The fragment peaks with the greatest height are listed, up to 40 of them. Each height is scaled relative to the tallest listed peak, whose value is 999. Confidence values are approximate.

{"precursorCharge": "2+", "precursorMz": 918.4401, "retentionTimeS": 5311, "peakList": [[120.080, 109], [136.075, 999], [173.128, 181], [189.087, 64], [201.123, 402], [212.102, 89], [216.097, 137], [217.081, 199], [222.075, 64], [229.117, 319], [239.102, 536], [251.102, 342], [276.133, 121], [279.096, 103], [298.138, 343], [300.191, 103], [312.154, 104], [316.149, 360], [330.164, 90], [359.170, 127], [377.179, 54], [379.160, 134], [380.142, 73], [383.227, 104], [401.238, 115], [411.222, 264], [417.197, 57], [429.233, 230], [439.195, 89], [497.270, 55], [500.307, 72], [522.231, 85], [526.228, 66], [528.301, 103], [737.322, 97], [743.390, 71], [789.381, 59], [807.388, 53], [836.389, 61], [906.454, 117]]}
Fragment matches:
ion	m/z
y2	239.102
b2	229.117
b3	316.149
b4	429.233
b5	528.301
b7	743.390
b8	906.454
b3-H2O	298.138
b4-H2O	411.222
a2	201.123
a4	401.238
a5	500.307
int. ES-CO	189.087
int. SQ	216.097
int. ES	217.081
int. DY-CO	251.102
int. FQ	276.133
int. DY	279.096
int. SLV	300.191
int. ESL-H2O	312.154
int. ESL	330.164
int. FQT-H2O	359.170
int. FQT	377.179
int. SQY	379.160
int. TDY	380.142
int. TVTD	417.197
int. QYF	439.195
int. SQYF	526.228
imm(F)	120.080
imm(Y)	136.075
Proposed peptide: VESLVSQYFQTVTDYG
Confidence: high, 90%
Modified residues: none
Formula: C83H122N18O29
Monoisotopic mass: 1834.8625 Da
Precursor mass error: +1.7 ppm
Share of listed intensity explained: 87%
Cleavages seen: 7 of 15
Protein's organism: Homo sapiens
Stretches of unproven order: V1-E2, S6-Q7, F9-D14, Y15-G16

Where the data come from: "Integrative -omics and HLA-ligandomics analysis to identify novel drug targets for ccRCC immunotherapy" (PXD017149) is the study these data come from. The biological material was derived from Homo sapiens. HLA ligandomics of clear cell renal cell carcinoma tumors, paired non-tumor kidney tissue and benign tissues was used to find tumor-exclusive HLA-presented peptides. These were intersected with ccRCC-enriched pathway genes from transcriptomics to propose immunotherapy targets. The sample: material: tumor tissue; clinical group: clear cell renal cell carcinoma; extract: HLA class II peptides (Tü39 and L243 immunoprecipitation). Sample preparation did not include digestion with a protease. Data were collected with HCD fragmentation on LTQ Orbitrap.